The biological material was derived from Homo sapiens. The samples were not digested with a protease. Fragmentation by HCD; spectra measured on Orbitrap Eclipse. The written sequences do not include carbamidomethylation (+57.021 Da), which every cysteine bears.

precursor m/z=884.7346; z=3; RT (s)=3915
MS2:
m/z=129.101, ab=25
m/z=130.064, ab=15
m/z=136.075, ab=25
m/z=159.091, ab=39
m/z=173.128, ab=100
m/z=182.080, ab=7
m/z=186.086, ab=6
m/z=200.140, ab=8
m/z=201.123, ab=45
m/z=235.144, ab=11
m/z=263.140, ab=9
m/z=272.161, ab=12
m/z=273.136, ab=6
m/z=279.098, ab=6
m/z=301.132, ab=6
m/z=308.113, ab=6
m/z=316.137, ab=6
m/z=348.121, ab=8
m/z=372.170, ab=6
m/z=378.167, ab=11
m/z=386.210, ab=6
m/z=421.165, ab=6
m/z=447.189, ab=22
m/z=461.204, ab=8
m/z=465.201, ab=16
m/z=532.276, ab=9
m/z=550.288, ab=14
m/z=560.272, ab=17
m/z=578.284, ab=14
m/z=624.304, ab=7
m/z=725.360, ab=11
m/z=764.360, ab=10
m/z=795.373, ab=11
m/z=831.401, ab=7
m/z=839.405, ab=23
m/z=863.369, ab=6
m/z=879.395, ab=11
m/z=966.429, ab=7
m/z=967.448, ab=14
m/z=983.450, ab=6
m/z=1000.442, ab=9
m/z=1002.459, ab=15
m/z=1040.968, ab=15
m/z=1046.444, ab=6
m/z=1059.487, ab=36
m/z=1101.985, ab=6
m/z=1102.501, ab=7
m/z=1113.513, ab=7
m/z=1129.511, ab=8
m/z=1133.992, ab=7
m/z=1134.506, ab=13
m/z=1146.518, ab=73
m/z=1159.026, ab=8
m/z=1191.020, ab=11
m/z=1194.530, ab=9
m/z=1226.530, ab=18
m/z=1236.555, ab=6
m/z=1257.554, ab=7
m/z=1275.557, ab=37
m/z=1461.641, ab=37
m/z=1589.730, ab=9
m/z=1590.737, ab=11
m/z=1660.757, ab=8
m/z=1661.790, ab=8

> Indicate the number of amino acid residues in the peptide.
Number of residues: 22.

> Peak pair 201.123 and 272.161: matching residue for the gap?
The match is alanine (A): gap 71.038, residue mass 71.037.

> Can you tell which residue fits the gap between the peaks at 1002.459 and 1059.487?
The gap is 57.028, which matches glycine (G), residue mass 57.021.

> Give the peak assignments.
182.080 → y1
624.304 → y5
725.360 → y6
839.405 → y7
1002.459 → y8
1059.487 → y9
1146.518 → y10
1275.557 → y11
1461.641 → y12
1589.730 → y13
795.373 → y13²⁺
1660.757 → y14
967.448 → y16²⁺
1040.968 → y17²⁺
1133.992 → y18²⁺
1191.020 → y19²⁺
1226.530 → y20²⁺
201.123 → b2
272.161 → b3
386.210 → b4
279.098 → y2-NH3
1129.511 → y10-NH3
1257.554 → y11-H2O
1159.026 → y19-CH4SO²⁺
1046.444 → b9-NH3
173.128 → a2
186.086 → int AN
200.140 → int AK
136.075 → imm. Y
159.091 → imm. W
1590.737 → y13 13C

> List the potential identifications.
* SLANWM(ox)CLAKWESGYNTRATNY, 99%